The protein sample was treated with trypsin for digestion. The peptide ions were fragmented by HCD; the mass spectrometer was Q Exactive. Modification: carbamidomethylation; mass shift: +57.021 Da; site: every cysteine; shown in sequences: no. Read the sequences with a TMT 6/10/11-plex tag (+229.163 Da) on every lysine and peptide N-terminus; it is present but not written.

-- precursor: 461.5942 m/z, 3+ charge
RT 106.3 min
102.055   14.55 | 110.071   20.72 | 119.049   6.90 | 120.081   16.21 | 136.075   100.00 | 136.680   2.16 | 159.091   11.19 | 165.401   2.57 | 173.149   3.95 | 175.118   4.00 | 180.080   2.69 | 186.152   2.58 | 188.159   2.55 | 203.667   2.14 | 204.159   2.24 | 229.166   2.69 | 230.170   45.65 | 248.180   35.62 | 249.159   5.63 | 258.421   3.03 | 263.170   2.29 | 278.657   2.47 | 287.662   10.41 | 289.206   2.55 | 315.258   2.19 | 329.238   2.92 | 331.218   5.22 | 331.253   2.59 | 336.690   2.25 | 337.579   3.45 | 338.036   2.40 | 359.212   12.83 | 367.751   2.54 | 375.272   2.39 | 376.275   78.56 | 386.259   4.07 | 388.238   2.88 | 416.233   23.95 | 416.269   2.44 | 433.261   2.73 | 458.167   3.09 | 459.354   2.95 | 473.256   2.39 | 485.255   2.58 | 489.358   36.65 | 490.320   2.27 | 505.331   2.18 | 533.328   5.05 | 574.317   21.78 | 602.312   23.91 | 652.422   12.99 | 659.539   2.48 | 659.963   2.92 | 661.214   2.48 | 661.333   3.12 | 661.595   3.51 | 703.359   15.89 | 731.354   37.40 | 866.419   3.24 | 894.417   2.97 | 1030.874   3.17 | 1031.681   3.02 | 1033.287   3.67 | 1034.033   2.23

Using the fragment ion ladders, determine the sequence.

Precursor m/z 461.5942, charge 3+, neutral mass 1381.761 Da.

y series, C-terminal residue first, counted from water plus a proton (19.018):
y1 376.275: +357.257 = K(+229.16)
y2 489.358: +113.083 = L/I
y3 652.422: +163.064 = Y
Step from the last y ion to MH+: 730.35 = an open gap

b series from the N-terminal end, starting value H+ (1.007):
b1 359.212: +358.205 = E with the terminal +229.16
b2 416.233: +57.021 = G
b3 602.312: +186.079 = W
b4 731.354: +129.042 = E
b5 894.417: +163.063 = Y
End of the b ladder to MH+ - H2O: 470.34 = tentatively K(+229.16) + L/I, order unknown

Spectrum assigned to EGWEYLK (calc. 1381.765 Da). The masses do not tell L from I, so that choice is not read from the ladders.

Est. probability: 99%
Interpreted peaks: 102.055 [imm. E] | 136.075 [imm. Y] | 159.091 [imm. W] | 230.170 [intact tag] | 331.218 [a1] | 359.212 [b1] | 376.275 [y1] | 388.238 [a2] | 416.233 [b2] | 489.358 [y2] | 574.317 [a3] | 602.312 [b3] | 652.422 [y3] | 703.359 [a4] | 731.354 [b4] | 866.419 [a5] | 894.417 [b5]